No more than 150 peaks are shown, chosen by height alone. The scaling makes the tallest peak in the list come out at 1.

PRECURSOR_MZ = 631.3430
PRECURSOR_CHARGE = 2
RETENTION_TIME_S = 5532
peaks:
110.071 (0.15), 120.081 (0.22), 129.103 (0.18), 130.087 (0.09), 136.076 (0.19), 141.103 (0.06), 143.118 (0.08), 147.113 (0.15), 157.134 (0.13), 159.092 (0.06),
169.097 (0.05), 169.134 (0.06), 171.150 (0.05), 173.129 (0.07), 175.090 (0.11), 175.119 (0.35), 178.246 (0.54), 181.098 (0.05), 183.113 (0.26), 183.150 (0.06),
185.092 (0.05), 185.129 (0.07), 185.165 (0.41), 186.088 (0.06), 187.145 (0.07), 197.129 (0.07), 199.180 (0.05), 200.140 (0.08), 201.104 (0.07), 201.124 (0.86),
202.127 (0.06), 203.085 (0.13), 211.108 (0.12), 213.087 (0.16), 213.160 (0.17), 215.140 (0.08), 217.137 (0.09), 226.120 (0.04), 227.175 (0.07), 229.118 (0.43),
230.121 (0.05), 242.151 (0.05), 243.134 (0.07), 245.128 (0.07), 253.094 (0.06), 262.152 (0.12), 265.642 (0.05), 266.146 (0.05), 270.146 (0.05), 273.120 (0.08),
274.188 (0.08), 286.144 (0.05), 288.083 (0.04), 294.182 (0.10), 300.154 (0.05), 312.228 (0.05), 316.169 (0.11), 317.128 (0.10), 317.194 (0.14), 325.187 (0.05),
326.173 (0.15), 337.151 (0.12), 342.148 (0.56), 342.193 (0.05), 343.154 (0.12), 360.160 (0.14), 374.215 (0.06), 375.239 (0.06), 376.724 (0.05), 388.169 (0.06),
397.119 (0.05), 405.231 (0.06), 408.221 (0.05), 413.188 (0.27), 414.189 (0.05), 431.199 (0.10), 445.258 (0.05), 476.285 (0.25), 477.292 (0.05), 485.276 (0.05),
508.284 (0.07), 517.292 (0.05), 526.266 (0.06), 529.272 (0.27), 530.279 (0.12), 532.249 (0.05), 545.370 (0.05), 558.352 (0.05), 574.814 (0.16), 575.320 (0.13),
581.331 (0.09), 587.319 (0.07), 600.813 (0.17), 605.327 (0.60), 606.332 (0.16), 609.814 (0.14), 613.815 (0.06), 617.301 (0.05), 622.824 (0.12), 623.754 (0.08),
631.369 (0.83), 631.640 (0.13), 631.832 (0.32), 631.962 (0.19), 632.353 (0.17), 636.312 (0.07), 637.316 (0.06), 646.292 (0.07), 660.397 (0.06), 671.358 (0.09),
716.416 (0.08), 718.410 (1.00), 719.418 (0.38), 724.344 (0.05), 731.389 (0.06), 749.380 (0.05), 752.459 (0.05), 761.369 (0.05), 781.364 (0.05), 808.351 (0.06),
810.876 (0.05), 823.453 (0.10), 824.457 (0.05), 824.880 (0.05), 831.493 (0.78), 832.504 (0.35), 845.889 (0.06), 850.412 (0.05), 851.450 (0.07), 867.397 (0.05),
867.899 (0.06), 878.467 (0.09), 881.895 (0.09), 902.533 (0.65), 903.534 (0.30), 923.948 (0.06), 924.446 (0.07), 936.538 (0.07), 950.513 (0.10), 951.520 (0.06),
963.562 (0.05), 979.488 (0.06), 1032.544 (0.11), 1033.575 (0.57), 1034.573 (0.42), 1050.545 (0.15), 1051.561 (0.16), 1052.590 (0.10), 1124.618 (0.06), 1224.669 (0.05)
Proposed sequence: EVMALLETISR
Confidence: 99%
Also possible: -
Mods: none; Chemical formula: C54H96N14O18S; Monoisotopic mass: 1260.6748 Da; Precursor error: -2.6 ppm; Cleavages seen: 9 of 10; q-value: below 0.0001; Precursor neutral mass: 1260.671 Da; Order not shown by the fragments: E1-V2
Annotated peaks: 175.119 is y1; 262.152 is y2; 375.239 is y3; 476.285 is y4; 605.327 is y5; 718.410 is y6; 831.493 is y7; 902.533 is y8; 1033.575 is y9; 517.292 is y9++; 229.118 is b2; 360.160 is b3; 431.199 is b4; 245.128 is y2-NH3; 587.319 is y5-H2O; 508.284 is y9-H2O++; 211.108 is b2-H2O; 342.148 is b3-H2O; 413.188 is b4-H2O; 526.266 is b5-H2O; 201.124 is a2; 157.134 is internal AL-CO; 175.090 is internal MA-CO; 185.129 is internal AL; 187.145 is internal TI-CO; 197.129 is internal TI-H2O; 199.180 is internal LL-CO; 203.085 is internal MA; 215.140 is internal TI; 227.175 is internal LL; 243.134 is internal LE; 316.169 is internal MAL; 202.127 is a2 iso1; 230.121 is b2 iso1; 343.154 is b3-H2O iso1; 414.189 is b4-H2O iso1; 477.292 is y4 iso1; 606.332 is y5 iso1; 719.418 is y6 iso1; 832.504 is y7 iso1; 903.534 is y8 iso1; 1034.573 is y9 iso1

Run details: organism=Moorella thermoacetica ATCC 39073. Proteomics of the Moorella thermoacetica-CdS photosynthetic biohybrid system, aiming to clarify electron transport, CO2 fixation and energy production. Recorded for this sample: strain: ATCC 39073. Digested with trypsin. Measured on Orbitrap Fusion Lumos (HCD).